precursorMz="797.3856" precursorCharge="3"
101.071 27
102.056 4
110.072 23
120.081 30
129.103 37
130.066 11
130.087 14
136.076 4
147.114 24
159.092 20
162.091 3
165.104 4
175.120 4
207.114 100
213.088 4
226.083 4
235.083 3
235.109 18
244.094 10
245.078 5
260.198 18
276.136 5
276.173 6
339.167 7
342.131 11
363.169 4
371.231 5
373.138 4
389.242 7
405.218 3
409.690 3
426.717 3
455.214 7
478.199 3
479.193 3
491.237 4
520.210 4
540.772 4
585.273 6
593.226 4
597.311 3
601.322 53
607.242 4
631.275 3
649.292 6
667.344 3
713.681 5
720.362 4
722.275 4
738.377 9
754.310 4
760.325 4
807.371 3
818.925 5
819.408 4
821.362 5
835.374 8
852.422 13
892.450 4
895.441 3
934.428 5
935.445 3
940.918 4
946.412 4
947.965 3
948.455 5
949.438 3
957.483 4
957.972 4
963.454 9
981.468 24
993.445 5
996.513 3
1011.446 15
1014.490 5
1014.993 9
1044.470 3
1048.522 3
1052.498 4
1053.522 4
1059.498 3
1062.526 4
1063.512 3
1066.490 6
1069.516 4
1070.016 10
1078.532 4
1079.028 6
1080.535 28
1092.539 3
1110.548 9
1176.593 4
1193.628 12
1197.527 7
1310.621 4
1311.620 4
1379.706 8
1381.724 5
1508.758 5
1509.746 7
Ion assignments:
207.114,a2
601.322,y5
129.103,y1-H2O
120.081,immonium F
1080.535,y9
101.071,immonium Q
147.114,y1
981.468,y8
110.072,immonium H
159.092,immonium W
235.109,b2
260.198,y2
1011.446,b8
130.087,y1-NH3
852.422,y7
1193.628,y10
342.131,PDE internal
1070.016,y17-NH3++
244.094,QD internal
738.377,y6
963.454,y8-H2O
1014.993,y16++ isotope
1379.706,y11
1197.527,b9
389.242,y3
455.214,PDEL internal
276.173,FK internal
1079.028,y17++ isotope
818.925,y13++
948.455,y15-NH3++
1014.490,y16++
371.231,y3-H2O
276.136,FQ internal
1508.758,y12
993.445,b8-H2O
245.078,DE internal
540.772,y9++
102.056,immonium E
373.138,QDE internal
1176.593,y10-NH3
720.362,y6-H2O
1062.526,y9-H2O
363.169,b3
607.242,b5
1069.516,y17-H2O++
1311.620,b10 isotope
213.088,PD internal
1310.621,b10
520.210,FQDE internal
1078.532,y17++
892.450,y14++
754.310,b6
491.237,y8++
405.218,EFK internal
479.193,HPDE internal
478.199,b4
1063.512,y9-NH3
426.717,y7++
947.965,y15-H2O++
597.311,y10++
Leading candidate: SFQDEFKEWLVENHPDELK - 0.99
Elemental formula: C109H156N26O35
Calculated mass: 2389.1226 Da
Explained intensity: 80%
Protein match: Small ribosomal subunit protein bS1m (MRP51, Q02950)
Location: 152-170
Protein's organism: Saccharomyces cerevisiae
Observed mass: 2389.135 Da
Order not shown by the fragments: S1-F2, P15-D16

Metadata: The material is from Saccharomyces cerevisiae. Digested with trypsin. Fragmentation method: HCD.